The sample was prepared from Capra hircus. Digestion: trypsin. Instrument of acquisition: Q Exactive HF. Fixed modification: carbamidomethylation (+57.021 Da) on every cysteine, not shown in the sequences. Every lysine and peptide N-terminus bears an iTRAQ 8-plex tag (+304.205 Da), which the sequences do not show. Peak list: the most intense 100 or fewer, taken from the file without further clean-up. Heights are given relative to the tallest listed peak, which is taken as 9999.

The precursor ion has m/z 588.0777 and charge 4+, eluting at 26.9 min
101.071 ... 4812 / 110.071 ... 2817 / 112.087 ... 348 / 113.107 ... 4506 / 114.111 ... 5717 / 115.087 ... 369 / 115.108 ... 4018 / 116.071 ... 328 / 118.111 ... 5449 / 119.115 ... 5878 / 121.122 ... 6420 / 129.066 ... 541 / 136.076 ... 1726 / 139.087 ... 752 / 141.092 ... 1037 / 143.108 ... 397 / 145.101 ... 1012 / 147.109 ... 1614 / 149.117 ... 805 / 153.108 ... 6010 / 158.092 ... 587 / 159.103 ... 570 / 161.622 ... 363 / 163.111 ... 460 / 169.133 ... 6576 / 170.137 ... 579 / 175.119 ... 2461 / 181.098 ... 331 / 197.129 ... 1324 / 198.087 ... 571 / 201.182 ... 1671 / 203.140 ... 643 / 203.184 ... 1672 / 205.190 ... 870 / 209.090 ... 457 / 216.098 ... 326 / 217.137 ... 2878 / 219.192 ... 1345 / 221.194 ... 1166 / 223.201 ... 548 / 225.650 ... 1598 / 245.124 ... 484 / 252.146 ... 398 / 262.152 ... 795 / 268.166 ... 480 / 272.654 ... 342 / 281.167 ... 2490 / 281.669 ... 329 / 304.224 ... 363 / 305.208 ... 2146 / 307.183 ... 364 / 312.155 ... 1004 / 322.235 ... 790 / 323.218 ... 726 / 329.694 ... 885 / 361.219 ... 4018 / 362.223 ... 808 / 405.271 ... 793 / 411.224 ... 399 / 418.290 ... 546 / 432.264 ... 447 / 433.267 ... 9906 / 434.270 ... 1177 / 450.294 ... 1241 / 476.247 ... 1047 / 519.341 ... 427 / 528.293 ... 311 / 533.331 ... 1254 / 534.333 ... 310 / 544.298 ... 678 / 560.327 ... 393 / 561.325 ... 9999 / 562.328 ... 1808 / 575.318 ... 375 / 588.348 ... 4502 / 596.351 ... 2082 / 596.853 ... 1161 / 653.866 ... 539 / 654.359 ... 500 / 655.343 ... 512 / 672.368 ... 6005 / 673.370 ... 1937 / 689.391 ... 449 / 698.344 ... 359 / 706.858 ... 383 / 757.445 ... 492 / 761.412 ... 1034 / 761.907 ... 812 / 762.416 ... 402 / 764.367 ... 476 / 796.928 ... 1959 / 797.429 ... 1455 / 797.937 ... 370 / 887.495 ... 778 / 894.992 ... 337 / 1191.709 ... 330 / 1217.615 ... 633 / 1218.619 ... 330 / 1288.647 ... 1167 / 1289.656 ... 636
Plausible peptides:
- QQPVAGSADSKPVDVSR: secure
Modified residues: only the fixed ones
Formula: C86[13C]14H169N29[15N]2O33
Precursor error: -3.9 ppm
Explained intensity: 66%
Bonds covered: 13 of 16
Residues the ladder does not order: P3-V4, G6-S7, S10-K11
Fragment ions: 561.325 b_2; 433.267 b_1; 169.133 internal-PV-CO; 121.122 reporter ion; 672.368 y_6; 119.115 reporter ion; 114.111 reporter ion; 118.111 reporter ion; 101.071 immonium Q; 113.107 reporter ion; 115.108 reporter ion; 361.219 y_3; 175.119 y_1; 596.351 y_8++; 796.928 y_13++; 673.370 y_6 iso1; 562.328 b_2 iso1; 797.429 y_13++ iso1; 197.129 internal-PV; 533.331 a_2; 434.270 b_1 iso1; 596.853 y_8++ iso1; 476.247 y_4; 761.412 y_12++; 312.155 internal-PVD; 761.907 y_12++ iso1; 362.223 y_3 iso1; 262.152 y_2; 405.271 a_1; 544.298 b_2-NH3; 158.092 y_1-NH3; 170.137 internal-PV-CO iso1; 198.087 internal-AGS-H2O; 129.066 internal-AG; 653.866 y_9++; 655.343 y_6-NH3; 654.359 y_6-H2O; 757.445 b_4; 245.124 y_2-NH3; 268.166 internal-PVA; 689.391 y_10++; 411.224 internal-PVDV; 575.318 y_5; 797.937 y_13++ iso2; 112.087 immonium R-NH3; 894.992 y_15++; 1191.709 y_8; 216.098 internal-AGS; 534.333 a_2 iso1